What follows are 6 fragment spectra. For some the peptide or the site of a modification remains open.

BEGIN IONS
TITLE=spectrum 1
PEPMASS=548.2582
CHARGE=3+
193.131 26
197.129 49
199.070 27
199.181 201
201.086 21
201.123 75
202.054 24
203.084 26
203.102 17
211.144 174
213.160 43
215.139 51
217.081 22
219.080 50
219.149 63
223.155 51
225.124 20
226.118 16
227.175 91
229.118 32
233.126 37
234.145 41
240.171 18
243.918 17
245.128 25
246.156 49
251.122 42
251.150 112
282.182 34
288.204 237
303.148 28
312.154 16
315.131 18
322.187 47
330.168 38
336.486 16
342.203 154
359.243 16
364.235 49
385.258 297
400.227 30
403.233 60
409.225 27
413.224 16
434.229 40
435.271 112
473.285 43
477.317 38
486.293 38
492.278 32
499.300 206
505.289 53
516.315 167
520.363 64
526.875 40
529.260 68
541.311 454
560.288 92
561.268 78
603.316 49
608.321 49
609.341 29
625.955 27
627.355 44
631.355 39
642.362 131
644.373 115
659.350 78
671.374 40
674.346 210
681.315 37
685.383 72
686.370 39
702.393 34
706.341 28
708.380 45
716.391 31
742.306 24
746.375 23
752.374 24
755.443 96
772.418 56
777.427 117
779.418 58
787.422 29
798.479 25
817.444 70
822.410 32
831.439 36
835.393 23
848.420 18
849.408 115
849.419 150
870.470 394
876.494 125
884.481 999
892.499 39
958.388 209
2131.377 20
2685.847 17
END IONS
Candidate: VNEHFDTDWNPIR, probability 0.90
Bond coverage: 5 of 12
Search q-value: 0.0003
Labelled peaks: 385.26 = y3 | 288.20 = y2 | 958.39 = b8 | 499.30 = y4 | 685.38 = y5 | 193.13 = y3^2 | 742.31 = b6

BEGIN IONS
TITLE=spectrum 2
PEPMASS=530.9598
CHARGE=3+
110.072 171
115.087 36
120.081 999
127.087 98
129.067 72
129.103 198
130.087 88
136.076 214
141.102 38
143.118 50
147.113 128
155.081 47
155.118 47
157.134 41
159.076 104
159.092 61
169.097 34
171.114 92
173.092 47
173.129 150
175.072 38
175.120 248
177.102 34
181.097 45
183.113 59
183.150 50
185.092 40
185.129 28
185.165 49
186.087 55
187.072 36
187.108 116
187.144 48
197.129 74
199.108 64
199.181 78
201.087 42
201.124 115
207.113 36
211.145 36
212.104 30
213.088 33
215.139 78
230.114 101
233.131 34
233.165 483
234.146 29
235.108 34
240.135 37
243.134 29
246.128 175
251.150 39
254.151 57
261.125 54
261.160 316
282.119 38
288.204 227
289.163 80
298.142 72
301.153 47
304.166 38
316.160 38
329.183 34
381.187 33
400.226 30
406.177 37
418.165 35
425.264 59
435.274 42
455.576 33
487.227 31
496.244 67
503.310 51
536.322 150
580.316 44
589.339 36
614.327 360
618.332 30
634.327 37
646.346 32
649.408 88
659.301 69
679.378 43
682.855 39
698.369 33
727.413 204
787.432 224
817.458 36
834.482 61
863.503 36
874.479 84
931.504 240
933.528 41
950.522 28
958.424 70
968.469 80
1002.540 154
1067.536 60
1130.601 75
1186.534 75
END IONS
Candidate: FLVTGAAGFIGSHVSK, probability 0.99
Bond coverage: 9 of 15
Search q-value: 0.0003
Labelled peaks: 120.08 = immonium F | 233.17 = a2 | 614.33 = y6 | 261.16 = b2 | 931.50 = y9 | 727.41 = y7 | 129.10 = y1-18 | 110.07 = immonium H | 1002.54 = y10 | 147.11 = y1 | 230.11 = internal TGA | 130.09 = y1-17 | 874.48 = y8 | 1130.60 = y12 | 301.15 = internal TGAA | 282.12 = internal GSH | 589.34 = b6 | 329.18 = internal VTGA | 381.19 = internal GSHV | 212.10 = internal TGA-18 | 234.15 = y2

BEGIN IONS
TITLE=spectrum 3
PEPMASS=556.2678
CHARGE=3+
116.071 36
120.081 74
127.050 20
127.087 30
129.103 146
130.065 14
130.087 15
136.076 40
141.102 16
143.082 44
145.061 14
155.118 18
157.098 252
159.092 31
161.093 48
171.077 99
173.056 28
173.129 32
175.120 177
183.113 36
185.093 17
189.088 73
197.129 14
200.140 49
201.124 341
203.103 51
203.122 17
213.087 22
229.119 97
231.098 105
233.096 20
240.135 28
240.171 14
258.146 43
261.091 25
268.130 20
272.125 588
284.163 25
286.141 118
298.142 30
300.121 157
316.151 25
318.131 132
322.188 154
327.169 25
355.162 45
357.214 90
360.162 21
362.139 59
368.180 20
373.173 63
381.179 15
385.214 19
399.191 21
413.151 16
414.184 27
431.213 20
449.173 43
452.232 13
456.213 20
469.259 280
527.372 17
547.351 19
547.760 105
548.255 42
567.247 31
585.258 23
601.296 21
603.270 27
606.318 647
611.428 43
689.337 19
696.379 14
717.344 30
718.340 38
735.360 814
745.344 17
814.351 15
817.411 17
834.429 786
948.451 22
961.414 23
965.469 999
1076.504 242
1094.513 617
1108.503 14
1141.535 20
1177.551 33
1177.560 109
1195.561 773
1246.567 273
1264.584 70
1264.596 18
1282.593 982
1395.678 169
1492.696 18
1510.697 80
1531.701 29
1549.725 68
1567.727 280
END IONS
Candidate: VGDLSTEMVEHFFR, probability 0.99
Bond coverage: 13 of 13
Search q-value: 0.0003
Labelled peaks: 965.47 = y7 | 1282.59 = y10 | 735.36 = y5 | 834.43 = y6 | 1195.56 = y9 | 606.32 = y4 | 1094.51 = y8 | 272.13 = b3 | 201.12 = internal LS | 469.26 = y3 | 1567.73 = y13 | 157.10 = b2 | 1076.50 = y8-18 | 175.12 = y1 | 1395.68 = y11 | 300.12 = internal STE-18 | 322.19 = y2 | 129.10 = a2 | 318.13 = internal STE | 286.14 = internal GDL | 231.10 = internal TE | 547.76 = y8^2 | 171.08 = internal ST-18 | 229.12 = internal DL | 357.21 = a4 | 1510.70 = y12 | 120.08 = immonium F | 189.09 = internal ST | 1264.58 = y10-18 | 1549.73 = y13-18 | 373.17 = internal GDLS | 362.14 = internal TEM | 203.10 = internal TE-28 | 161.09 = internal ST-28 | 449.17 = internal STEM | 718.34 = y5-17 | 183.11 = internal LS-18 | 1177.55 = y9-18 | 173.13 = internal LS-28 | 717.34 = y5-18 | 298.14 = internal DLS-18 | 173.06 = internal GD | 261.09 = internal EM | 316.15 = internal DLS | 948.45 = y7-17 | 213.09 = internal TE-18 | 360.16 = internal EMV | 368.18 = y5^2 | 233.10 = internal EM-28 | 431.21 = internal LSTE | 385.21 = b4 | 689.34 = y11-18^2 | 1492.70 = b13 | 145.06 = internal GD-28 | 452.23 = y3-17

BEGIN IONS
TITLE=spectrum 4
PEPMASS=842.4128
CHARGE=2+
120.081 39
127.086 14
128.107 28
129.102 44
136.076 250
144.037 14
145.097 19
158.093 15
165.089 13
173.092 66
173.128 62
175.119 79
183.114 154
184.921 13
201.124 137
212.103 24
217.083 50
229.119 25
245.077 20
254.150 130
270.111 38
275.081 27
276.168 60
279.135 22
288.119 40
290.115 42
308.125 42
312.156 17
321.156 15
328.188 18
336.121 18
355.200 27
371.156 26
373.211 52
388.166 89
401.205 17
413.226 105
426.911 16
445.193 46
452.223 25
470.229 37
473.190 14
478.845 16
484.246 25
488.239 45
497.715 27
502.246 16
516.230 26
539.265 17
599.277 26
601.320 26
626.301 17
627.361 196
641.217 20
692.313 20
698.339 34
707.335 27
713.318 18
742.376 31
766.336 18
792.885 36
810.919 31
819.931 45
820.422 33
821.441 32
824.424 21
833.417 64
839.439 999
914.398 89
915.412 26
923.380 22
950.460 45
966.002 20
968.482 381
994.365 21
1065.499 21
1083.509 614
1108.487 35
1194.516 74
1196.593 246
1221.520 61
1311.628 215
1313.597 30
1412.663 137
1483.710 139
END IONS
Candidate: ISTDNMQHRLPTDR, probability 0.80
Labelled peaks: 1083.51 = b9 | 1196.59 = b10 | 183.11 = b2-18 | 1483.71 = y12 | 201.12 = b2 | 175.12 = y1 | 833.42 = precursor-18^2 | 173.13 = a2 | 488.24 = y4 | 470.23 = y4-18 | 601.32 = y5 | 1065.50 = b9-18 | 158.09 = y1-17

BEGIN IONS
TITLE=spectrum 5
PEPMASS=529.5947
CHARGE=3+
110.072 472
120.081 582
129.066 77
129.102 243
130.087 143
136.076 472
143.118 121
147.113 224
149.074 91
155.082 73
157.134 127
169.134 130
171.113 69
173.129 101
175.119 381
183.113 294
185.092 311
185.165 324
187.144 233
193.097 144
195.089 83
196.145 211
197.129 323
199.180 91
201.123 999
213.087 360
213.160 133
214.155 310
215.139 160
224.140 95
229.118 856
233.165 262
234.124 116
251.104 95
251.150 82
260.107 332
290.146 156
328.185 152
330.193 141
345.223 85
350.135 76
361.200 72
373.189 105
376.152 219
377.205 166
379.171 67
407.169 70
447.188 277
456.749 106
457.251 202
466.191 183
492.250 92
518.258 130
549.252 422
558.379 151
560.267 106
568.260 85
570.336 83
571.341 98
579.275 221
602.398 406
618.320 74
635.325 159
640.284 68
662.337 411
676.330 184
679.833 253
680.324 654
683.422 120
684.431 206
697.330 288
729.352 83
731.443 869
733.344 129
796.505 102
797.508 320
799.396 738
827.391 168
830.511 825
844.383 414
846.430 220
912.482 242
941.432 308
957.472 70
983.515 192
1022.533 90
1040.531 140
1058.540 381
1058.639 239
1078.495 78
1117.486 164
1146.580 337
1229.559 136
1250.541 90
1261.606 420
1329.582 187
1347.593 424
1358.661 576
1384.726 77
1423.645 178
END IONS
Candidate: LDPDYAIHIGDTEK, probability 0.99
Bond coverage: 10 of 13
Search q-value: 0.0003
Labelled peaks: 201.12 = a2 | 229.12 = b2 | 799.40 = y7 | 1358.66 = y12 | 110.07 = immonium H | 136.08 = immonium Y | 549.25 = y5 | 1261.61 = y11 | 662.34 = y6 | 1146.58 = y10 | 697.33 = internal PDYAIH | 447.19 = internal PDYA | 679.83 = y12^2 | 129.10 = y1-18 | 912.48 = y8 | 147.11 = y1 | 376.15 = internal PDY | 983.52 = y9 | 377.21 = y3 | 130.09 = y1-17 | 350.14 = internal DYA

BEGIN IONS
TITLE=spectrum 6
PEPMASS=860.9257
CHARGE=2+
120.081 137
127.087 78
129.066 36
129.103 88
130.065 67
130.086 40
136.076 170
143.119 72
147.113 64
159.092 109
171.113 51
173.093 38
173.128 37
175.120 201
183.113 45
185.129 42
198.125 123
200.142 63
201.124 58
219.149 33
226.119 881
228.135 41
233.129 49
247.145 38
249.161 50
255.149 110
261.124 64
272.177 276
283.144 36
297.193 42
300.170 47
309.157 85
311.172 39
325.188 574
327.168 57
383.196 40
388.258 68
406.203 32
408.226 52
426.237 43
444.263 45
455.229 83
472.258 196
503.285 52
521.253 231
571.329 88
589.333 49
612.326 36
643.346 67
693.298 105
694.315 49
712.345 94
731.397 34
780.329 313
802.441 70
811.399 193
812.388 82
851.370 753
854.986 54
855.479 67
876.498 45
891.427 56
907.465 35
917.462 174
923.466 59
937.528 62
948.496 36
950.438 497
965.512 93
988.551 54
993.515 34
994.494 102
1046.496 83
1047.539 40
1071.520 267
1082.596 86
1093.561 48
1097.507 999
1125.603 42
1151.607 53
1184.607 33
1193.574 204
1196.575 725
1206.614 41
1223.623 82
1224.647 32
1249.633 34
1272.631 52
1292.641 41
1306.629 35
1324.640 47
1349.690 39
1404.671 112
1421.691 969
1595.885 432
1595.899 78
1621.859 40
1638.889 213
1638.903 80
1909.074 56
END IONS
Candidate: WLPQVFVASGDC[Carbamidomethyl]SVR, probability 0.99
Bond coverage: 10 of 14
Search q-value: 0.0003
Labelled peaks: 1097.51 = y10 | 1421.69 = y13 | 226.12 = internal PQ | 851.37 = y8 | 1196.58 = y11 | 325.19 = internal PQV | 950.44 = y9 | 780.33 = y7 | 272.18 = a2 | 521.25 = y4 | 175.12 = y1 | 472.26 = internal PQVF | 120.08 = immonium F | 198.13 = internal PQ-28 | 1404.67 = y13-17 | 159.09 = immonium W | 693.30 = y6 | 571.33 = internal PQVFV | 143.12 = internal VA-28 | 171.11 = internal VA | 300.17 = b2 | 1324.64 = y12 | 228.14 = internal QV | 247.15 = internal VF | 1306.63 = y12-18 | 219.15 = internal VF-28

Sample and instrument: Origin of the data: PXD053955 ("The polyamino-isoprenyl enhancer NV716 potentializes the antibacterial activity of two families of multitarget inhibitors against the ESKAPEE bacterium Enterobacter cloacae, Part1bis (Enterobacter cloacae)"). Sample: Enterobacter cloacae. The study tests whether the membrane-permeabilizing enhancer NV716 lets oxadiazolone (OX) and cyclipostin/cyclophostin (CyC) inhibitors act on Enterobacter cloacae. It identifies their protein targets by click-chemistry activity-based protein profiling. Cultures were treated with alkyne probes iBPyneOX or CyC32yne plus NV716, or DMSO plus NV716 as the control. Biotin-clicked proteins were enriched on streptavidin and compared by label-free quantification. Proteins were digested with trypsin. Acquisition instrument: Q Exactive Plus. These are deconvoluted peaks, so an ion of higher charge, the precursor included, can appear at its 1+ m/z.